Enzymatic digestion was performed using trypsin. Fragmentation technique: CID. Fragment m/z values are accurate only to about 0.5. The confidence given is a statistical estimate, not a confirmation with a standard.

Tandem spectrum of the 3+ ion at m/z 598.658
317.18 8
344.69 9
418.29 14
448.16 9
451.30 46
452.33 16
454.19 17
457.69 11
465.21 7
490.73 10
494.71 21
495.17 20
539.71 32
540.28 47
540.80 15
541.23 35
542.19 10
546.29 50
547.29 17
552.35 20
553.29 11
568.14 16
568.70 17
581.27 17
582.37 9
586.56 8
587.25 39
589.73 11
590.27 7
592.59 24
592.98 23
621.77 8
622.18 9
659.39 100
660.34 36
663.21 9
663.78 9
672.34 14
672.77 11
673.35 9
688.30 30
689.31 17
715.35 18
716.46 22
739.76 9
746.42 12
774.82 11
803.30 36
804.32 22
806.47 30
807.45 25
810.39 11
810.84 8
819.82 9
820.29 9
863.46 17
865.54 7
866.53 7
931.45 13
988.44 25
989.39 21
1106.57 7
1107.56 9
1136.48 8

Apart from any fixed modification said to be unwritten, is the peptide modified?
Yes, this peptide carries a TMTpro tag on the N-terminus.

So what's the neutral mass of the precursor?
1792.952 Da, from (m/z − 1.00728) × 3.

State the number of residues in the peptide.
It contains 13 residues.

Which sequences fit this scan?
[TMTpro]-LQLFGQDFSHAAR (confidence 99%)

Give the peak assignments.
317.18: y3
454.19: y4
541.23: y5
688.30: y6
344.69: y6(2+)
803.30: y7
931.45: y8
988.44: y9
494.71: y9(2+)
568.70: y10(2+)
418.29: b1
546.29: b2
659.39: b3
806.47: b4
863.46: b5
1106.57: b7
774.82: b11(2+)
810.39: b12(2+)
542.19: y5 13C
547.29: b2 13C
660.34: b3 13C
689.31: y6 13C
804.32: y7 13C

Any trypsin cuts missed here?
Count: 0.

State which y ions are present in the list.
y3, y4, y5, y6, y7, y8, y9 and y10.

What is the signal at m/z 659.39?
The signal at m/z 659.39 corresponds to b3, namely the first 3 residues (LQL), charge 1+.